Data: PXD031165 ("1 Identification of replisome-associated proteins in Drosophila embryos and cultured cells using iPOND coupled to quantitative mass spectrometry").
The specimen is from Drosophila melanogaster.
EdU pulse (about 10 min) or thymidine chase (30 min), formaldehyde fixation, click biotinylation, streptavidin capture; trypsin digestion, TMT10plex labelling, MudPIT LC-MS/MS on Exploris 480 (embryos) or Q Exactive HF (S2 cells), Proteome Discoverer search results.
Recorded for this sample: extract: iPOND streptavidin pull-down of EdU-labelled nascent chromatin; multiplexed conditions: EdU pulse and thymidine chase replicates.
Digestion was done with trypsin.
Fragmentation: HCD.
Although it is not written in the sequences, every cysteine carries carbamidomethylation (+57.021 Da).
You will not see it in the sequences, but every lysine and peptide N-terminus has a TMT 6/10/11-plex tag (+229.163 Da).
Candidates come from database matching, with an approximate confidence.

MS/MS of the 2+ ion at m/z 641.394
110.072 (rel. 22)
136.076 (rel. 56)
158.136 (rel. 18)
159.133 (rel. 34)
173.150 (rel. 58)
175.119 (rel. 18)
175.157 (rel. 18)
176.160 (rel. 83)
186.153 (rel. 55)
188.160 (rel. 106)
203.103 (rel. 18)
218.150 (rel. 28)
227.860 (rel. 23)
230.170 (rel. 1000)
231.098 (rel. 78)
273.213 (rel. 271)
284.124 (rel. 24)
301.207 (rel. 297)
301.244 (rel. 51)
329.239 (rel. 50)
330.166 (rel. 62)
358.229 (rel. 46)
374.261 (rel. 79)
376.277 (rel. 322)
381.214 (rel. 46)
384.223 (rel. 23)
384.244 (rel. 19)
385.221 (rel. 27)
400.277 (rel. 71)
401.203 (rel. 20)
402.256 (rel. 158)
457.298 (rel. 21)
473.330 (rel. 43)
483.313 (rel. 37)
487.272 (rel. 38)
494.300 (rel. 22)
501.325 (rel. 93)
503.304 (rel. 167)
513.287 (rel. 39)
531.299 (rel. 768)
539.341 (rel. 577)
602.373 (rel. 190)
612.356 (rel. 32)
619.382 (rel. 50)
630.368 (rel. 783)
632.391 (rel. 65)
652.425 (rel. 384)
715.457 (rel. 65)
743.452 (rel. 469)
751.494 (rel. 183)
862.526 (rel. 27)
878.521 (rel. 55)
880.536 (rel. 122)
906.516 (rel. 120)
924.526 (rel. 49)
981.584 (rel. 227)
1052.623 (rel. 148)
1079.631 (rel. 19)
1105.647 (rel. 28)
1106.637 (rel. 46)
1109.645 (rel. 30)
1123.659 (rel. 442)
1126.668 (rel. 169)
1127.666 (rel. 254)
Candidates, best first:
* ATEVIYK [0.99]
PTMs: only the fixed ones | Molecular formula: C54[13C]8H102N10[15N]2O16 | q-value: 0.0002 | Protein: ADP,ATP carrier protein (sesB, Q26365)
Fragment ions: 230.170 whole tag | 630.368 b4 | 531.299 b3 | 539.341 y2 | 743.452 b5 | 652.425 y3 | 376.277 y1 | 301.207 b1 | 273.213 a1 | 981.584 y6 | 602.373 a4 | 751.494 y4 | 503.304 a3 | 402.256 b2 | 880.536 y5 | 906.516 b6 | 374.261 a2 | 231.098 int(TE) | 715.457 a5 | 632.391 precursor-H2O++ | 330.166 int(TEV) | 136.076 immonium Y | 878.521 a6 | 513.287 b3-H2O | 612.356 b4-H2O | 862.526 y5-H2O | 384.244 b2-H2O | 203.103 int(TE-CO)